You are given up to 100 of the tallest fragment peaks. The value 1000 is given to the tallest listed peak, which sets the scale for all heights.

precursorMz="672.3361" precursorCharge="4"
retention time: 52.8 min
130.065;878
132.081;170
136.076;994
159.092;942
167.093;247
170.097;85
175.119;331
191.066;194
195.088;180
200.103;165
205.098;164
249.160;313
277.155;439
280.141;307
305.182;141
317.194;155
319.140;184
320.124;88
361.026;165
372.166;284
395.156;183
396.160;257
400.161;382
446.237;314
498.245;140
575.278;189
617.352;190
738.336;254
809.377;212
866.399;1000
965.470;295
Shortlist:
* AAHFAPTHAFLATWAQVGAYEEAAR (prob. 90%)
Modifications: none
Precursor mass error: +2.4 ppm
Source protein: Nidogen 2 (NID2, F6VYL1)
Residues: 144-168
Observed mass: 2685.315 Da
Order taken from the database: A1-H3, F4-A5, P6-Q16
Peak assignments:
Y immonium	136.076
W immonium	159.092
y1	175.119
int(AQ)	200.103
b3	280.141
y3	317.194
y4	446.237
b5	498.245
y5	575.278
y6	738.336
y7	809.377
y8	866.399
y9	965.470

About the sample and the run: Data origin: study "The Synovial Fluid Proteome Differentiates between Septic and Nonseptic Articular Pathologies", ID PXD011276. This sample is of Equus caballus origin. Sample details: material: synovial fluid; health: osteoarthritis; extract: ProteoMiner low-abundance protein enrichment, on-bead tryptic digest. The proteins were cleaved with trypsin. The experiment used Q Exactive as its mass spectrometer.